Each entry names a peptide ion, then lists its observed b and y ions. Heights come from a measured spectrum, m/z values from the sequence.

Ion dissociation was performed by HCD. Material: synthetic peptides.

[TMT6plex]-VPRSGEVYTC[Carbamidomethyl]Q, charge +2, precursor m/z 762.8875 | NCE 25
1) <147.08, 18> (y(1))
2) <307.11, 54> (y(2))
3) <329.24, 100> (b(1))
4) <408.15, 24> (y(3))
5) <428.25, 15> (b(6)++)
6) <477.78, 12> (b(7)++)
7) <559.31, 15> (b(8)++)
8) <571.22, 10> (y(4))
9) <582.39, 3> (b(3))
10) <598.77, 5> (y(10)++)
11) <609.84, 25> (b(9)++)
12) <669.42, 2> (b(4))
13) <670.29, 4> (y(5))
14) <689.85, 79> (b(10)++)
15) <855.49, 6> (b(6))
16) <954.56, 8> (b(7))
17) <1117.62, 11> (b(8))
18) <1196.54, 37> (y(10))
19) <1218.67, 10> (b(9))
20) <1378.70, 3> (b(10))

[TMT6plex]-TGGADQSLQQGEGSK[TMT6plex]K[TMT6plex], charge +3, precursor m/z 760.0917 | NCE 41
1) <331.22, 22> (b(1))
2) <376.28, 43> (y(1))
3) <388.24, 12> (b(2))
4) <439.30, 25> (y(4)++)
5) <445.26, 21> (b(3))
6) <503.82, 4> (y(5)++)
7) <516.30, 36> (b(4))
8) <532.33, 12> (y(6)++)
9) <596.36, 9> (y(7)++)
10) <631.32, 100> (b(5))
11) <660.39, 11> (y(8)++)
12) <733.53, 7> (y(2))
13) <759.38, 48> (b(6))
14) <820.57, 6> (y(3))
15) <824.48, 8> (y(11)++)
16) <846.42, 58> (b(7))
17) <877.59, 26> (y(4))
18) <959.50, 18> (b(8))
19) <1006.63, 4> (y(5))
20) <1063.65, 33> (y(6))
21) <1087.56, 14> (b(9))
22) <1191.71, 13> (y(7))
23) <1215.62, 6> (b(10))
24) <1319.77, 7> (y(8))

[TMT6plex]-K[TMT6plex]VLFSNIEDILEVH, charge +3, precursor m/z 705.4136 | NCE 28
1) <156.08, 100> (y(1))
2) <255.15, 39> (y(2))
3) <343.75, 3> (b(2)++)
4) <384.19, 8> (y(3))
5) <400.29, 10> (b(3)++)
6) <473.83, 7> (b(4)++)
7) <497.27, 4> (y(4))
8) <517.34, 4> (b(5)++)
9) <574.37, 9> (b(6)++)
10) <610.36, 8> (y(5))
11) <630.91, 14> (b(7)++)
12) <695.43, 12> (b(8)++)
13) <725.38, 2> (y(6))
14) <752.94, 68> (b(9)++)
15) <809.48, 49> (b(10)++)
16) <854.43, 3> (y(7))
17) <866.03, 24> (b(11)++)
18) <930.55, 69> (b(12)++)
19) <980.08, 23> (b(13)++)
20) <1315.65, 1> (y(11))

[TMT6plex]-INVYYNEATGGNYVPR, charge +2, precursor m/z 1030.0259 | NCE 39
1) <175.12, 24> (y(1))
2) <272.17, 41> (y(2))
3) <343.25, 62> (b(1))
4) <371.24, 11> (y(3))
5) <457.30, 100> (b(2))
6) <534.30, 7> (y(4))
7) <556.37, 47> (b(3))
8) <705.37, 8> (y(6))
9) <719.43, 60> (b(4))
10) <762.39, 21> (y(7))
11) <863.44, 13> (y(8))
12) <882.49, 24> (b(5))
13) <934.47, 43> (y(9))
14) <996.54, 16> (b(6))
15) <1063.52, 14> (y(10))
16) <1125.58, 20> (b(7))
17) <1177.56, 17> (y(11))
18) <1196.61, 18> (b(8))
19) <1340.62, 27> (y(12))
20) <1503.69, 22> (y(13))
21) <1716.80, 10> (y(15))

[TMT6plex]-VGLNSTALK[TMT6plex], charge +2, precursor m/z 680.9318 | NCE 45
1) <329.24, 76> (b(1))
2) <376.28, 100> (y(1))
3) <386.26, 100> (b(2))
4) <489.36, 34> (y(2))
5) <499.34, 38> (b(3))
6) <560.40, 31> (y(3))
7) <613.39, 49> (b(4))
8) <661.44, 21> (y(4))
9) <700.42, 32> (b(5))
10) <748.48, 31> (y(5))
11) <801.47, 44> (b(6))
12) <862.52, 17> (y(6))
13) <872.50, 29> (b(7))
14) <975.60, 12> (y(7))
15) <1032.63, 15> (y(8))

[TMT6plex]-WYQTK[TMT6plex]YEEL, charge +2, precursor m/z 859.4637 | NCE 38
1) <132.10, 2> (y(1))
2) <416.25, 100> (b(1))
3) <579.31, 47> (b(2))
4) <583.34, 41> (b(5)++)
5) <664.87, 23> (b(6)++)
6) <707.37, 48> (b(3))
7) <729.40, 55> (b(7)++)
8) <793.92, 42> (b(8)++)
9) <808.42, 26> (b(4))
10) <910.51, 29> (y(5))
11) <1011.56, 37> (y(6))
12) <1139.61, 20> (y(7))
13) <1302.68, 37> (y(8))

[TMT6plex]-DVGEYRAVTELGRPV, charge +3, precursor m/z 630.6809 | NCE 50
1) <118.09, 1> (y(1))
2) <215.14, 100> (y(2))
3) <345.20, 74> (b(1))
4) <371.24, 2> (y(3))
5) <428.26, 10> (y(4))
6) <444.27, 26> (b(2))
7) <475.25, 10> (b(6)++)
8) <501.29, 44> (b(3))
9) <510.77, 3> (b(7)++)
10) <541.35, 16> (y(5))
11) <560.30, 2> (b(8)++)
12) <610.83, 3> (b(9)++)
13) <630.33, 65> (b(4))
14) <630.86, 2> (y(11)++)
15) <670.39, 6> (y(6))
16) <675.35, 9> (b(10)++)
17) <723.89, 3> (y(13)++)
18) <760.40, 3> (b(12)++)
19) <771.44, 17> (y(7))
20) <773.42, 2> (y(14)++)
21) <793.39, 10> (b(5))
22) <870.50, 7> (y(8))
23) <941.54, 7> (y(9))